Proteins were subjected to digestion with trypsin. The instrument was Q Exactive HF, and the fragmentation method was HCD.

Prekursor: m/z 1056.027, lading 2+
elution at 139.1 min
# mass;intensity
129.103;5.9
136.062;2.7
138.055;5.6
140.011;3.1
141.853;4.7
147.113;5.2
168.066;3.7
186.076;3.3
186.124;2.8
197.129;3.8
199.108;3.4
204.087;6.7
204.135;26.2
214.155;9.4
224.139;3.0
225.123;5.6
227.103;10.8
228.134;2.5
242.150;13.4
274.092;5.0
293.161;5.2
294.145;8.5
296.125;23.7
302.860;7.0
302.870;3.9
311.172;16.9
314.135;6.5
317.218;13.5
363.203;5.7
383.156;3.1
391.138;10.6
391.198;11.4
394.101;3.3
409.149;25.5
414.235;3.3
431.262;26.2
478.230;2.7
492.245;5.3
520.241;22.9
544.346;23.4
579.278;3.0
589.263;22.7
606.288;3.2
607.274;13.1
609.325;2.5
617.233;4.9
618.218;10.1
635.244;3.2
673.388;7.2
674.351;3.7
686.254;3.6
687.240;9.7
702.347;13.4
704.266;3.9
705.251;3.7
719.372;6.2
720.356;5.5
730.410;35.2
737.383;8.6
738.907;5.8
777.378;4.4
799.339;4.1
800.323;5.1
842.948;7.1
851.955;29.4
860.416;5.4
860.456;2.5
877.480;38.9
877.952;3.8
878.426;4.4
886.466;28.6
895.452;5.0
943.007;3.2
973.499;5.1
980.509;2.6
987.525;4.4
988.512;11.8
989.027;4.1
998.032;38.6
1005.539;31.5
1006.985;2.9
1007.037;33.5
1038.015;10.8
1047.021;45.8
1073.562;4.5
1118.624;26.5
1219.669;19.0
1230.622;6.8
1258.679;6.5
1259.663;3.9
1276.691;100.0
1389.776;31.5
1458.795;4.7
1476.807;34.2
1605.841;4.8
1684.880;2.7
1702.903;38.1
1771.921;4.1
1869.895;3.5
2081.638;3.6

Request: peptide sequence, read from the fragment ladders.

The precursor at m/z 1056.027, charge 2+, has a neutral mass of 2110.039 Da.

y series, reading in from the C-terminus, initial value water plus a proton (19.018):
y1 147.113: +128.095 = K
y2 204.135: +57.022 = G
y3 317.218: +113.083 = L/I
y4 431.262: +114.044 = N
y5 544.346: +113.084 = L/I
y6 673.388: +129.042 = E
y7 730.410: +57.022 = G
y8 877.480: +147.070 = F
y9 1005.539: +128.059 = Q
y10 1118.624: +113.085 = L/I
y11 1219.669: +101.045 = T
y12 1276.691: +57.022 = G
y13 1389.776: +113.085 = L/I
y14 1476.807: +87.031 = S
y15 1605.841: +129.034 = E
y16 1702.903: +97.062 = P
y17 1869.895: +166.992 = S(+79.97)
Step from the last y ion to MH+: 241.15 = a gap (could be L/I + Q, in either order)

b series, read from the N-terminus, starting from a proton (1.007):
b2 242.150: +241.143 = a gap (could be L/I + Q, in either order)
b3 409.149: +166.999 = S(+79.97)
b5 635.244: +226.095 = a gap (could be E + P, in either order)

Putting the steps together: [241.143 Da]S[Phospho]PESLGTLQFGELNLGK. This is not a full sequence. Each L may be isoleucine.

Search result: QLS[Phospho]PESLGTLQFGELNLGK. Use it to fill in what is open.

241.143: QL, 241.143 by calculation
The peptide's calculated mass is 2110.035 Da.

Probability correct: 99%
Fragment assignments: 1276.691 y12; 1047.021 prec-H2O++; 877.480 y8; 1702.903 y16; 730.410 y7; 1476.807 y14; 1007.037 prec-H3PO4++; 1005.539 y9; 1389.776 y13; 851.955 y16++; 886.466 y17-H3PO4++; 1118.624 y10; 204.135 y2; 431.262 y4; 409.149 b3; 296.125 internal-PES-H2O; 544.346 y5; 1219.669 y11; 311.172 b3-H3PO4; 317.218 y3; 242.150 b2; 988.512 y9-NH3; 227.103 internal-PE; 391.138 b3-H2O; 618.218 b5-NH3; 214.155 a2; 737.383 b7-H3PO4; 673.388 y6; 842.948 y16-H2O++; 314.135 internal-PES; 1258.679 y12-H2O; 129.103 y1-H2O; 738.907 y14++; 225.123 b2-NH3; 147.113 y1; 895.452 b9-H3PO4; 617.233 b5-H2O; 1605.841 y15; 1458.795 y14-H2O; 987.525 y9-H2O; 1771.921 y17-H3PO4; 1259.663 y12-NH3; 704.266 b6-H2O; 705.251 b6-NH3; 1869.895 y17; 199.108 internal-PE-CO; 394.101 internal-S[Phospho]PE; 414.235 y4-NH3; 943.007 y18-H3PO4++; 635.244 b5; 224.139 b2-H2O; 186.124 y2-H2O; 1684.880 y16-H2O; 228.134 internal-LN; 860.456 y8-NH3